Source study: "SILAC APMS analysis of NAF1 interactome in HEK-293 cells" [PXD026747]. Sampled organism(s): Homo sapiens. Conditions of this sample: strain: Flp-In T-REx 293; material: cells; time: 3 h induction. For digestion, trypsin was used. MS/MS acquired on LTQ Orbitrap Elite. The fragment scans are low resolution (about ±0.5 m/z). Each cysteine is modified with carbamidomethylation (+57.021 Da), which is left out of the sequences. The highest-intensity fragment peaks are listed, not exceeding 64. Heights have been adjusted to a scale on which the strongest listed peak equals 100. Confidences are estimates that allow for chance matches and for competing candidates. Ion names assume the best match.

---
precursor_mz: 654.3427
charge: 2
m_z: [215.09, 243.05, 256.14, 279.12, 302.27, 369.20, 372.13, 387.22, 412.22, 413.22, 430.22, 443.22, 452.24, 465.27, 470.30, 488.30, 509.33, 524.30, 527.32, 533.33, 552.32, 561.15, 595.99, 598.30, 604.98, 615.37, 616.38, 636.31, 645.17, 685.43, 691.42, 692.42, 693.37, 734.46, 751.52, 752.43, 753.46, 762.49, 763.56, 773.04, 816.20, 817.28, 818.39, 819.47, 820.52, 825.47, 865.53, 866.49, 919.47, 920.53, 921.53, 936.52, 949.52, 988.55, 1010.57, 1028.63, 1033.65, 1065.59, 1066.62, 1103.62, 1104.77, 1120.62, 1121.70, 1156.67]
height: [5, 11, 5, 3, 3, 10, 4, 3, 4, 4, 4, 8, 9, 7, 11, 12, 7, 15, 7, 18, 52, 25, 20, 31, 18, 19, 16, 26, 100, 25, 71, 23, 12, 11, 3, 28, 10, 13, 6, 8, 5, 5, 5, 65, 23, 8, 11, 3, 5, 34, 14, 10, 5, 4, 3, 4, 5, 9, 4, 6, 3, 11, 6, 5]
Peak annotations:
615.37	y5
752.43	y6 +H
865.53	y7 +L
936.52	y8 +A
1065.59	y9 +E
533.33	y9 2+
243.05	b2 +LE
372.13	b3 +E
443.22	b4 +A
825.47	b7 +LHK[Label:2H(4)]
988.55	b8 +Y
1103.62	b9 +D
552.32	b9 2+
595.99	b10 2+ +S
302.27	y3-H2O
465.27	y4-H2O
734.46	y6-H2O
919.47	y8-NH3
215.09	a2
598.30	y10 2+ or y5-NH3
645.17	parent-H2O 2+
753.46	y6 isotope
866.49	y7 isotope
1066.62	y9 isotope
1104.77	b9 isotope
Ranked matches:
1) LEEALHK[Label:2H(4)]YDSV - near certain
Chemical formula: C58H86[2H]4N14O20
Calculated mass: 1306.6707 Da
Precursor mass error: +0.1 ppm
Matched intensity: 42%
Backbone bonds with an ion: 9 of 10
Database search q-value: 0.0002
From protein: Isoform 2 of Sorting nexin-18 (SNX18, Q96RF0-2)
Taxon: Homo sapiens
Measured neutral mass: 1306.671 Da
Residues the ladder does not order: L1-E2